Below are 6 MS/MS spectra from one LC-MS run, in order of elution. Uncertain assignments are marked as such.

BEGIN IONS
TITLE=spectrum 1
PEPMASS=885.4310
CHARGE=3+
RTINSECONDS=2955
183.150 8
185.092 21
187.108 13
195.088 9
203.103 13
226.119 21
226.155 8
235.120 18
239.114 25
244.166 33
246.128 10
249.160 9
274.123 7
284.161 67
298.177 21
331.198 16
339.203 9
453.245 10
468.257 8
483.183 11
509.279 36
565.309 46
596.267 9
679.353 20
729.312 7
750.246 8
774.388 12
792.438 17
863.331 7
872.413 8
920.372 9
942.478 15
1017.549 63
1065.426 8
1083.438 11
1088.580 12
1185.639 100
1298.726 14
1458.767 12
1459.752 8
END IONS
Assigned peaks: y2 at 244.17, y3 at 331.20, y4 at 468.26, y5 at 565.31, y6 at 679.35, y7 at 792.44, y9 at 1017.55, y9++ at 509.28, y10 at 1088.58, y11 at 1185.64, y12 at 1298.73, b2 at 203.10, b9 at 920.37, b10 at 1083.44, y2-H2O at 226.16, y4-NH3++ at 226.12, b2-H2O at 185.09, b3-H2O at 298.18, b10-H2O at 1065.43, internal PH at 235.12, internal LC[+57.0215]-CO at 246.13, internal LC[+57.0215] at 274.12, internal PQI at 339.20, internal PQIN at 453.25
Top hit: TTLSN[+0.9840]GGC[+57.0215]QYLC[+57.0215]LPAPQINPHSPK (0.95)
Modifications: deamidation on N5, carbamidomethylation on C8 and carbamidomethylation on C12
Share of listed intensity explained: 70%
Bonds covered: 13 of 23
Protein's organism: Homo sapiens

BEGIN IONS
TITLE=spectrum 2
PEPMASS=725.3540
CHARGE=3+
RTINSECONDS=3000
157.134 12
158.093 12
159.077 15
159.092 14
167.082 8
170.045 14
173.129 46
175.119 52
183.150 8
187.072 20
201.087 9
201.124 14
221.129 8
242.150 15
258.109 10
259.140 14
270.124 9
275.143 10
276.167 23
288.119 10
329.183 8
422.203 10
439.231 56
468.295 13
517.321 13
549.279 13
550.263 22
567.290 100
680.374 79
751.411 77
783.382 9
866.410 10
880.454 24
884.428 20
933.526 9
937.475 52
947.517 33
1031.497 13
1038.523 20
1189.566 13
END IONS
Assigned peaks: y1 at 175.12, y2 at 276.17, y3 at 439.23, y4 at 567.29, y5 at 680.37, y6 at 751.41, y7 at 880.45, y8 at 937.48, y9 at 1038.52, b2 at 201.12, b3 at 329.18, y1-NH3 at 158.09, y2-NH3 at 259.14, y3-NH3 at 422.20, y4-H2O at 549.28, y4-NH3 at 550.26, y4-H2O++ at 275.14, a2 at 173.13, internal GT at 159.08, internal GE at 187.07, internal EA at 201.09, internal LQ at 242.15, internal GEA at 258.11, internal TGE at 288.12, imm(W) at 159.09
Top hit: SLQWM[+57.0215]AGGTFTGEALQYTR (0.70)

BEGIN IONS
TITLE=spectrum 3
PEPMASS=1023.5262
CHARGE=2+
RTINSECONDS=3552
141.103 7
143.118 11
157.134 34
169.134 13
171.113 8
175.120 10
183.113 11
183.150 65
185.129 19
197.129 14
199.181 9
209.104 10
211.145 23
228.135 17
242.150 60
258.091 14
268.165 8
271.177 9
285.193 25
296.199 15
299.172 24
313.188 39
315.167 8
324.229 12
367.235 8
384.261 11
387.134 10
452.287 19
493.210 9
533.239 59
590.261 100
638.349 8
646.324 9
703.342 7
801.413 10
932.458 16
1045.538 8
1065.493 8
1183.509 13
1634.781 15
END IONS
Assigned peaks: y3 at 493.21, y4 at 590.26, y5 at 703.34, y9 at 1183.51, y13 at 1634.78, b2 at 185.13, b3 at 242.15, b4 at 313.19, y2-H2O at 315.17, a2 at 157.13, a4 at 285.19, internal GAV at 228.14, internal AVP at 268.17, internal IQG at 299.17, internal PLI at 324.23, internal PLIQ at 452.29, internal PLIQGE at 638.35
Top hit: AIGAVPLIQGEYMIPC[+57.0215]E[+57.0215]K (0.35)

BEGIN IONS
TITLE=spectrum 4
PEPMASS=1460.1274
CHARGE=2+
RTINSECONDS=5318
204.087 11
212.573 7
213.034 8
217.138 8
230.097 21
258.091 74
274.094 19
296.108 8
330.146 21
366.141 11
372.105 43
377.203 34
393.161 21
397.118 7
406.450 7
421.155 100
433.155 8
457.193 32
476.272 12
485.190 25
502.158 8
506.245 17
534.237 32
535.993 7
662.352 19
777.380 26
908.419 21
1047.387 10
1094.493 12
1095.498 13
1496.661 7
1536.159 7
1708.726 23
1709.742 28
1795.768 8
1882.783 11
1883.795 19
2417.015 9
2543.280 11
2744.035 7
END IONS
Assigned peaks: y3 at 377.20, y4 at 476.27, y5 at 662.35, y6 at 777.38, y7 at 908.42, y8 at 1094.49, y11 at 1496.66, y13 at 1708.73, y14 at 1795.77, y15 at 1882.78, b2 at 258.09, a2 at 230.10, internal PC[+57.0215]Y at 421.16, internal WMD at 433.16, internal PDEC[+57.0215] at 502.16, internal IPC[+57.0215]Y at 534.24, y8 isotope at 1095.50, y13 isotope at 1709.74, y15 isotope at 1883.80
Top hit: C[+57.0215]PMIPC[+57.0215]YISSPDEC[+57.0215]LWMDWVTEK at M+2 (0.99)
Modifications: carbamidomethylation on C1, carbamidomethylation on C6 and carbamidomethylation on C14
Share of listed intensity explained: 61%
Bonds covered: 11 of 22
Protein's organism: Homo sapiens

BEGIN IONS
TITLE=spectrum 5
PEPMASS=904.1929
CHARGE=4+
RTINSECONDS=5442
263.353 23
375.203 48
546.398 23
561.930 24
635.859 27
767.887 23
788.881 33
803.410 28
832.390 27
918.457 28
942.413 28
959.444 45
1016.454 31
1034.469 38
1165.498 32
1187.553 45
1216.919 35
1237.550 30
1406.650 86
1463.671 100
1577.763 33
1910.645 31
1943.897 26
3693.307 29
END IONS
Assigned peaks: y6 at 803.41, y8 at 1034.47, y9 at 1165.50, y12 at 1406.65, y13 at 1463.67, y14++ at 788.88, b9 at 959.44, b11 at 1187.55, y8-H2O at 1016.45, b9-NH3 at 942.41, internal FLN at 375.20
Top hit: KLDTNSDGQLDFSEFLNLIGGLAMAC[+57.0215]H[+57.0215]DSFLK (0.30) / KLDTNSDGQLDFSEFLNLIGGLAMAC[+57.0215]HD[+57.0215]SFLK (0.05)
Localization is not certain.

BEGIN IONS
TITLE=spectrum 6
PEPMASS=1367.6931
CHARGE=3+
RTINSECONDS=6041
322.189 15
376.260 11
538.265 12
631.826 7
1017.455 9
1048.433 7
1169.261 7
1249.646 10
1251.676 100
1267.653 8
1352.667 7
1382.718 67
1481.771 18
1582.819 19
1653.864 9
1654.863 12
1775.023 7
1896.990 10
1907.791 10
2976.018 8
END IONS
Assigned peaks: y2 at 322.19, y4 at 538.27, y10 at 1251.68, y11 at 1382.72, y12 at 1481.77, y13 at 1582.82, y14 at 1653.86, y24-H2O++ at 1267.65, b10-H2O at 1017.46, y14 isotope at 1654.86
Top hit: IFGAVEEDSSLGFPVGGPGTSLSLEATVMPYLQVLSEFR at M+1 (0.60)

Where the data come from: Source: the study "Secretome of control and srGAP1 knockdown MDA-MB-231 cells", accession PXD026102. Species of origin: Homo sapiens. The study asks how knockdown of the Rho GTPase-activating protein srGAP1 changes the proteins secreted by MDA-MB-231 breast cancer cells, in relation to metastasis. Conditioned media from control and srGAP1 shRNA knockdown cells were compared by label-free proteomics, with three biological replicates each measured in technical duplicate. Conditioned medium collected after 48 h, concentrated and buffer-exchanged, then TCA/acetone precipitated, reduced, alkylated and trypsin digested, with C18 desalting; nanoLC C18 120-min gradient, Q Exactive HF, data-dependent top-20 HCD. Experimental condition: strain: MDA-MB-231; material: conditioned medium (secretome); health: breast cancer; time: 48 h conditioning. The protein sample was treated with trypsin for digestion. Acquired on Q Exactive HF.